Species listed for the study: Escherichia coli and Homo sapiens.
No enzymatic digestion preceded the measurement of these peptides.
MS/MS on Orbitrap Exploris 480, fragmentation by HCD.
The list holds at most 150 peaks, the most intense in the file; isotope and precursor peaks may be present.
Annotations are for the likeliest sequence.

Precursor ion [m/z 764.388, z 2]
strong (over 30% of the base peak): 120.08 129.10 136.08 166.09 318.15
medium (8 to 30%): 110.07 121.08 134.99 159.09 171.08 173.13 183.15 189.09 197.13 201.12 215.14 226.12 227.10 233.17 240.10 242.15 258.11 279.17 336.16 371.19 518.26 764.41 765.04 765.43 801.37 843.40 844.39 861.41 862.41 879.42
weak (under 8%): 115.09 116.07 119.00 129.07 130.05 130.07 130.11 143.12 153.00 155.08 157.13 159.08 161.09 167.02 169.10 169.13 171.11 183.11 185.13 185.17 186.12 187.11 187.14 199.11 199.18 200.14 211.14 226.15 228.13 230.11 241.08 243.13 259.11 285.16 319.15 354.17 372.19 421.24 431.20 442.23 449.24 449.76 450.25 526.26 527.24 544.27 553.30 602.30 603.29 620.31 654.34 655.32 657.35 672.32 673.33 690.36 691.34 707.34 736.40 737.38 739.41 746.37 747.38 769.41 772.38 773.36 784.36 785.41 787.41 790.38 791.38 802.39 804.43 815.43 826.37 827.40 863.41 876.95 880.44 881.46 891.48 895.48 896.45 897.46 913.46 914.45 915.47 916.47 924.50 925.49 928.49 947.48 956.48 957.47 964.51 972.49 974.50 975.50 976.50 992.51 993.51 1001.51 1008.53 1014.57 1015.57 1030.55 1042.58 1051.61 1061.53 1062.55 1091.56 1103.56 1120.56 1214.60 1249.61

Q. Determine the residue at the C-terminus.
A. Residue: phenylalanine (F).

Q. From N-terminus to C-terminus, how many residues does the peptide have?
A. Number of residues: 14.

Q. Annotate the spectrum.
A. [(120.08, "immonium F"), (121.08, "immonium F+i"), (161.09, "a2"), (166.09, "y1"), (171.08, "b2-H2O"), (189.09, "b2"), (279.17, "y2"), (285.16, "internal IGN"), (318.15, "b3-H2O"), (319.15, "b3-H2O+i"), (336.16, "b3"), (371.19, "internal IQE"), (372.19, "internal IQE+i"), (421.24, "a4"), (442.23, "internal AIQE"), (449.24, "b4"), (518.26, "y4-H2O"), (602.30, "b6-H2O"), (620.31, "b6"), (707.34, "b7"), (790.38, "b8-H2O"), (791.38, "b8-H2O+i"), (861.41, "b9-H2O"), (862.41, "b9-H2O+i"), (879.42, "b9"), (964.51, "a10"), (974.50, "b10-H2O"), (975.50, "b10-H2O+i"), (976.50, "b10-H2O+2i"), (992.51, "b10"), (993.51, "b10+i"), (1061.53, "y10-H2O"), (1120.56, "b11"), (1249.61, "b12")]

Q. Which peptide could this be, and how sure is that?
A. STFIGNSTAIQELF (confidence 99%)

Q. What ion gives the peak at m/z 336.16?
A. Peak at m/z 336.16, assigned b3: the first 3 residues (STF), charge 1+.

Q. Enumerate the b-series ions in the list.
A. b2, b3, b4, b6, b7, b9, b10, b11 and b12.

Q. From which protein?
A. Tubulin beta-3 chain (TUBB3, Q13509, Homo sapiens), residues 365 to 378 (shared; other genes: 1).

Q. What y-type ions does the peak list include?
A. y1 and y2.